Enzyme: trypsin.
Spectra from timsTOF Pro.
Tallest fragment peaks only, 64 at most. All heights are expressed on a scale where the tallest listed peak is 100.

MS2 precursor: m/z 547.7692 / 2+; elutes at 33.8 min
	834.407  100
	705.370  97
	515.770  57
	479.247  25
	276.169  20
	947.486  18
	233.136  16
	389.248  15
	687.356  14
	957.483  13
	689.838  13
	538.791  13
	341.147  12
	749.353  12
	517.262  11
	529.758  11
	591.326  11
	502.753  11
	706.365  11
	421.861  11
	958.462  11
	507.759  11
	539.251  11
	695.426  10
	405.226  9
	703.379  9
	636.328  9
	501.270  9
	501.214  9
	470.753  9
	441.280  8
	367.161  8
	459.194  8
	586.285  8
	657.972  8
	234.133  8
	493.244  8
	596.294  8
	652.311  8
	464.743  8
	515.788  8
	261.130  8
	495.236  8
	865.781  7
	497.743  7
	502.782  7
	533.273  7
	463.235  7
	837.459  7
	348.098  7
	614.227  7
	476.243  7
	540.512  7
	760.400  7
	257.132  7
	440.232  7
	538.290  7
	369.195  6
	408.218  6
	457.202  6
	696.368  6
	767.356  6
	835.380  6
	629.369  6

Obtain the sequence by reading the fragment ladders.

Neutral mass 1093.524 Da (precursor m/z 547.7692, 2+).

y series, read from the C-terminus, beginning at water plus a proton (19.018):
y2 276.169: +257.151 = tentatively E + K, or R + T, order unknown
y3 389.248: +113.079 = L/I
y? 591.326: +202.078 = tentatively A + M, or C + V, or D + S, or T + T, order unknown
y? 705.370: +114.044 = N
y? 834.407: +129.037 = E
y? 947.486: +113.079 = L/I
Difference between MH+ and the last y ion: 147.05 = M(+15.99)

Combined: M(ox)LEN<gap 202.078>L<gap 257.151>. These steps give only the mass of each gap. Mass does not tell L from I, so L stands for either.

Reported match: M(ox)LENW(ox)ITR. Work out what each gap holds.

202.078: W(ox), 202.074 by calculation
257.151: TR, 257.149 by calculation
The peptide's calculated mass is 1093.523 Da.

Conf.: 90%
Assignments:
276.169	y2+
389.248	y3+
591.326	y4+
705.370	y5+
834.407	y6+
947.486	y7+
261.130	b2+
687.356	y5-H2O+
233.136	a2+
515.770	precursor-CH4SO++
539.251	precursor-NH3++